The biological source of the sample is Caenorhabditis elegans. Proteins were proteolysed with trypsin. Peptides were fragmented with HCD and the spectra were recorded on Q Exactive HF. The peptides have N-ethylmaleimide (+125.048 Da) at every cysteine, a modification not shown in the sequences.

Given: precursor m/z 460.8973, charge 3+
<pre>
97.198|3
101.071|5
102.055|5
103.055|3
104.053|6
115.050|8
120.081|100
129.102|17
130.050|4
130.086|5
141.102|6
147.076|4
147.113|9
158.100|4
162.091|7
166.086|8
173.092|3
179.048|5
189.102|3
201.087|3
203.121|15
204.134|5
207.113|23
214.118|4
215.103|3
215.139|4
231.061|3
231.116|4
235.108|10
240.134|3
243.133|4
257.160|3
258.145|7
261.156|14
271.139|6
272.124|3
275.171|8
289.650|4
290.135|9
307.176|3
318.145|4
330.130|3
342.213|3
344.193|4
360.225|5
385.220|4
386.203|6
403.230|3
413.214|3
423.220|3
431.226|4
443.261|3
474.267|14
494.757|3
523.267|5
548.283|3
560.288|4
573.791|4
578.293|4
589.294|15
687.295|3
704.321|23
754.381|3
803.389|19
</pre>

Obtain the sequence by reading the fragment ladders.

The precursor has m/z 460.8973 and charge 3+, which gives a neutral mass of 1379.670 Da.

y ladder, read from the C-terminal end, beginning with water plus a proton (19.018):
y1 147.113: +128.095 = K
y2 275.171: +128.058 = Q
y3 403.230: +128.059 = Q
y4 474.267: +71.037 = A
y5 589.294: +115.027 = D
y6 704.321: +115.027 = D
y7 803.389: +99.068 = V
End of the y ladder to MH+: 577.29 = an open gap

b ions in order from the N-terminus, measured from a proton (1.007):
b2 235.108: +234.101 = perhaps A + Y, or F + S, or H + P (order unknown)
b(n) 578.293: +343.185 = an open gap

That gives <gap 234.101><gap 343.185>VDDAQQK; these steps do not settle the rest.

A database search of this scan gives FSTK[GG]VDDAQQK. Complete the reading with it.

- FS: calculated 234.100, observed 234.101
- TK[GG]: calculated 343.186, observed 343.185
Its calculated mass is 1379.668 Da, and the precursor gives 1379.670.

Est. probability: 0.99
Peak identities: imm. F at 120.08, y6 at 704.32, a2 at 207.11, y7 at 803.39, y1-H2O at 129.10, y5 at 589.29, y4 at 474.27, b2 at 235.11, y1 at 147.11, y2 at 275.17, y2-NH3 at 258.15, y3-NH3 at 386.20, y1-NH3 at 130.09, imm. Q at 101.07, y8++ at 523.27, b4 at 578.29, y3-H2O at 385.22, int TK[GG] at 344.19, b4-H2O at 560.29, int STK[GG] at 431.23, b3-H2O at 318.15, b4++ at 289.65, y9++ at 573.79, int K[GG]V at 342.21, int TK[GG]V at 443.26, y6-NH3 at 687.30, int DD at 231.06, y2-H2O at 257.16, int STK[GG]-H2O at 413.21, int VDD at 330.13, int VD at 215.10, y3 at 403.23